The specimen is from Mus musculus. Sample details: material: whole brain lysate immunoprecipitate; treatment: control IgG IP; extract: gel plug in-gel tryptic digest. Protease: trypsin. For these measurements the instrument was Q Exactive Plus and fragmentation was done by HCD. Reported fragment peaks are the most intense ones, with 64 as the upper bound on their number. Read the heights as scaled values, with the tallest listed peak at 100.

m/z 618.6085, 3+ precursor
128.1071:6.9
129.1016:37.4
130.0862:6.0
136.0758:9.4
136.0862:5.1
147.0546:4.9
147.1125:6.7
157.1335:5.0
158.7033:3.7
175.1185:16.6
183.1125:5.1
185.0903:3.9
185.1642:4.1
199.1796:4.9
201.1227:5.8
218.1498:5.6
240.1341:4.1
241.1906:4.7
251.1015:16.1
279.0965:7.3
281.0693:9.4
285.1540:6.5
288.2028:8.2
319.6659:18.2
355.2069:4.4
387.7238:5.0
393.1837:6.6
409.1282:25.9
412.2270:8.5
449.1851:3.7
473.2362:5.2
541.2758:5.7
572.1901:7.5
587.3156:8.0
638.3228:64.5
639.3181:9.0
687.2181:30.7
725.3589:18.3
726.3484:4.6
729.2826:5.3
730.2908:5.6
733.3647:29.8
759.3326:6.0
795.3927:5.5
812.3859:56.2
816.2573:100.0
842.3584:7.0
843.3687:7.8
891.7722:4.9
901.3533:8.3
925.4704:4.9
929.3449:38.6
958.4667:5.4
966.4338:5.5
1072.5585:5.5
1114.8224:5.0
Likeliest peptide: C(pyrocam)HQYDELLSSPEGHAK
Reliability: 75%
Other contenders: anything else - 25%
What each peak is:
| m/z | ion |
|---|---|
| 129.1016 | y_1-H2O+ |
| 130.0862 | y_1-NH3+ |
| 136.0758 | imm(Y) |
| 147.1125 | y_1+ |
| 185.0903 | int. SP |
| 201.1227 | y_2-NH3+ |
| 218.1498 | y_2+ |
| 251.1015 | int. YD-CO |
| 279.0965 | int. YD |
| 281.0693 | b_2+ |
| 319.6659 | y_6++ |
| 355.2069 | y_3+ |
| 409.1282 | b_3+ |
| 412.2270 | y_4+ |
| 541.2758 | y_5+ |
| 572.1901 | b_4+ |
| 638.3228 | y_6+ |
| 687.2181 | b_5+ |
| 725.3589 | y_7+ |
| 812.3859 | y_8+ |
| 816.2573 | b_6+ |
| 901.3533 | a_7+ |
| 925.4704 | y_9+ |
| 929.3449 | b_7+ |